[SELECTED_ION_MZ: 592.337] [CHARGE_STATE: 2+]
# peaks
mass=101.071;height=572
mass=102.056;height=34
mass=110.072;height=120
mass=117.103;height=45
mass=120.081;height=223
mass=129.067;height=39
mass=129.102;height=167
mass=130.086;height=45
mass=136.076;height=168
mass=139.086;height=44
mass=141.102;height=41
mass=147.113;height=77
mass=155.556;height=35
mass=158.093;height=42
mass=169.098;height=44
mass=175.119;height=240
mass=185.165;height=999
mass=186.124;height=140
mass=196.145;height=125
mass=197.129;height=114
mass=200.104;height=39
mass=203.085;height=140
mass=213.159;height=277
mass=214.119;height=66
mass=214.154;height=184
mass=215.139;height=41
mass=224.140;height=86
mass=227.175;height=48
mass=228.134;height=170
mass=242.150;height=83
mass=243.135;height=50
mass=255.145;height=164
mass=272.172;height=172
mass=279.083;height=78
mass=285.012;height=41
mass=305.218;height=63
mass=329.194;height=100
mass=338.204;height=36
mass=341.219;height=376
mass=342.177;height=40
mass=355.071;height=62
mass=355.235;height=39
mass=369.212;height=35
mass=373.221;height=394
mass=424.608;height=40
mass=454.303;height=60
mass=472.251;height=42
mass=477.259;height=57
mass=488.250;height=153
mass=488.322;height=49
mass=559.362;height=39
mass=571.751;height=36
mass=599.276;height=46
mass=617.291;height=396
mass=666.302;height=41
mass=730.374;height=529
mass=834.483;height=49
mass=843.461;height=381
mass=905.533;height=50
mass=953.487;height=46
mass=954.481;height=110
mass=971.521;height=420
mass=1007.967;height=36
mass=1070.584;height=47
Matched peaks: 185.17 [a2], 101.07 [imm(Q)], 730.37 [y6], 971.52 [y8], 617.29 [y5], 373.22 [y3], 843.46 [y7], 341.22 [b3], 213.16 [b2], 175.12 [y1], 214.15 [internal QL-CO], 272.17 [y2], 228.13 [internal VQ], 255.15 [y2-NH3], 488.25 [y4], 954.48 [y8-NH3], 242.15 [internal QL], 454.30 [b4], 477.26 [y8-H2O^2], 243.14 [internal LE], 227.18 [internal LL], 1070.58 [y9], 599.28 [y5-H2O], 158.09 [y1-NH3], 215.14 [internal LE-CO], 355.24 [internal QLL], 102.06 [imm(E)]
Best hit: LVQLLEDTPR (secure, 99%)
Modified residues: none
Intensity explained: 70%
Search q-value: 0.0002
Protein's organism: Cupriavidus necator
Precursor neutral mass: 1182.659 Da
Order not shown by the fragments: none

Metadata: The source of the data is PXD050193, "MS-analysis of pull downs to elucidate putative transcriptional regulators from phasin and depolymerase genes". Organism: Cupriavidus necator H16. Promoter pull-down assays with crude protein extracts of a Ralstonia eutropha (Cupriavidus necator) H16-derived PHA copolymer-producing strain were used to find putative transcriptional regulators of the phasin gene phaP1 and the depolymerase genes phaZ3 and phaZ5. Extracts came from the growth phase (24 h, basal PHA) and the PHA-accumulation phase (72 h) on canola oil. Conditions of this sample: strain: Re2058/pCB113 (derived from H16); material: promoter pull-down eluate from crude protein extract; medium: mineral salts medium with canola oil and urea; treatment: promoter DNA pull-down. Digestion was done with trypsin. The peptides were measured on Q Exactive HF. The software merged each recognised isotope cluster into one peak at charge 1.